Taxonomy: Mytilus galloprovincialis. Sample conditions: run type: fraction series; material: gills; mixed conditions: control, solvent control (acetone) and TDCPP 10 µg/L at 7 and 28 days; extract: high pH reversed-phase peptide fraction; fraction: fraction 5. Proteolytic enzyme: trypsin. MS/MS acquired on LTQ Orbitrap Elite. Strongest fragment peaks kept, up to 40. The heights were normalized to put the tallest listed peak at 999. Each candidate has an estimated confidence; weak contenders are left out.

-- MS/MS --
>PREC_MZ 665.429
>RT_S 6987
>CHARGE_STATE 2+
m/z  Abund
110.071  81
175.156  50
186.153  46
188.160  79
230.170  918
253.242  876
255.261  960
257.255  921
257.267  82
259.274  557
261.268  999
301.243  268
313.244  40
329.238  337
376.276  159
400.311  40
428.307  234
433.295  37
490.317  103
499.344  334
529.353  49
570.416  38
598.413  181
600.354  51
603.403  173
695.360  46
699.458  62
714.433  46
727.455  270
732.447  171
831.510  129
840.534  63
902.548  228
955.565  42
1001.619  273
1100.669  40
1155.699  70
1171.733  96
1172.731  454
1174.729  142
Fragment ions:
- y1 +K[TMT6plex], 376.276
- y2 +N, 490.317
- y3 +L, 603.403
- y4 +E, 732.447
- y5 +V, 831.510
- y6 +A, 902.548
- y7 +V, 1001.619
- b1 +[TMT6plex]-V, 329.238
- b2 +V, 428.307
- b3 +A, 499.344
- b4 +V, 598.413
- b5 +E, 727.455
- b6 +L, 840.534
- y4-H2O, 714.433
- a1, 301.243
- a2, 400.311
- a4, 570.416
- a5, 699.458
- cleaved tag, 230.170
Rank 1: [TMT6plex]-VVAVELNK[TMT6plex]
Reliability: very high, 99%
PTMs: a TMT 6/10/11-plex tag on the N-terminus and a TMT 6/10/11-plex tag on K8
Chemical formula: C55[13C]8H110N12[15N]2O16
Theoretical neutral mass: 1328.8433 Da
Explained intensity: 41%
Order not fixed by the main ion series: none